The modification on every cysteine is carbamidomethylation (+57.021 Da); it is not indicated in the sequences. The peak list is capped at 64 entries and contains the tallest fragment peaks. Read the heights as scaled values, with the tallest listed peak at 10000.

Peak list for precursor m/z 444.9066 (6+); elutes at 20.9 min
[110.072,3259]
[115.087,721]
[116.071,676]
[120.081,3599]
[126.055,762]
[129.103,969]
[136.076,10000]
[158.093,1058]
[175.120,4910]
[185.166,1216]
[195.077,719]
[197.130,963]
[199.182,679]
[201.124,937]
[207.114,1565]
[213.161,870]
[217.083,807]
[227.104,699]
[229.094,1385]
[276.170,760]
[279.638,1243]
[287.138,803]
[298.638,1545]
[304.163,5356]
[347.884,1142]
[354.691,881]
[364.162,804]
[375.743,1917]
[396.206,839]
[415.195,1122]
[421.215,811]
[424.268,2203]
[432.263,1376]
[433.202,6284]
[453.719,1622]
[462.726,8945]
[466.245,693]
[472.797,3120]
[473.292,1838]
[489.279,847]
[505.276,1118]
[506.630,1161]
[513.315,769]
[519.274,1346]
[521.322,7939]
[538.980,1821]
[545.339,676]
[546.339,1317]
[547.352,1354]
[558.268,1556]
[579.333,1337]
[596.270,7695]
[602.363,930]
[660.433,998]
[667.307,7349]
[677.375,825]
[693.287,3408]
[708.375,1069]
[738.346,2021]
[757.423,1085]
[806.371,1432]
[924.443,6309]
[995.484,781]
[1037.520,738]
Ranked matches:
* ELSHEDLEPPPEHIPPPPRPPKR [90%]
Chemical formula: C120H186N34O35; Mass error: +5.2 ppm; Share of listed intensity explained: 33%; Bonds covered: 8 of 22; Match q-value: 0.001; Neutral mass: 2663.396 Da; Stretches of unproven order: E1-E5, D6-P9, P11-I14, P18-K22
Annotated peaks: 521.322 [y9++], 596.270 [b5], 175.120 [y1], 693.287 [b6-H2O], 110.072 [imm. H], 472.797 [y8++], 424.268 [y7++], 375.743 [y6++], 538.980 [y14+++], 558.268 [internal-PPPEH], 298.638 [b5++], 806.371 [b7-H2O], 506.630 [y13+++], 347.884 [y9+++], 158.093 [y1-NH3], 364.162 [internal-PEH]

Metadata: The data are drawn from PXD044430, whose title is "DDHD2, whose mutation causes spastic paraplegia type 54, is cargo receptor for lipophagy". The sample was taken from Homo sapiens. Experimental condition: strain: 293T; material: cell lysate; genotype: FLAG-DDHD2 overexpression; treatment: oleic acid; extract: anti-FLAG immunoprecipitation. The proteins underwent trypsin digestion. Acquired on Orbitrap Fusion Lumos with HCD.